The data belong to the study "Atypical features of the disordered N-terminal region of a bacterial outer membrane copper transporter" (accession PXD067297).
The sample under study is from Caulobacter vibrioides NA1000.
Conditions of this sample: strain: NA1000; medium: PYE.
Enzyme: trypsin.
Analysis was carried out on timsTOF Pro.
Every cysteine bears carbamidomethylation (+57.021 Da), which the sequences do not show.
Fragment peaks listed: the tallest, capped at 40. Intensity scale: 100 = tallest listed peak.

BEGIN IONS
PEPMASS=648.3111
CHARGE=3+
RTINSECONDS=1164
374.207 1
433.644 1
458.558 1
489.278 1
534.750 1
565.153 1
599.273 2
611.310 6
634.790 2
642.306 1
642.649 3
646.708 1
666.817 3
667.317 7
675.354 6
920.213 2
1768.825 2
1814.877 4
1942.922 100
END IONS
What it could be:
- ERPIDPGSSEEAWAKN(+0.98)R [85%]
Modified residues: deamidation on N16
Elemental formula: C82H127N25O30
Calculated monoisotopic mass: 1941.9181 Da
From protein: Peptidoglycan-associated lipoprotein (pal, A0A0H3CC28)
Species: Caulobacter vibrioides
Measured neutral mass: 1941.911 Da
Annotated peaks:
| m/z | ion |
|---|---|
| 489.278 | y4 |
| 675.354 | y5 |
| 666.817 | y12²⁺ |
| 611.310 | b5 |
| 534.750 | b10²⁺ |
| 599.273 | b11²⁺ |
| 634.790 | b12²⁺ |
| 1768.825 | b16 |
| 642.306 | p-H2O³⁺ |
| 642.649 | p-NH3³⁺ |
| 1942.922 | p |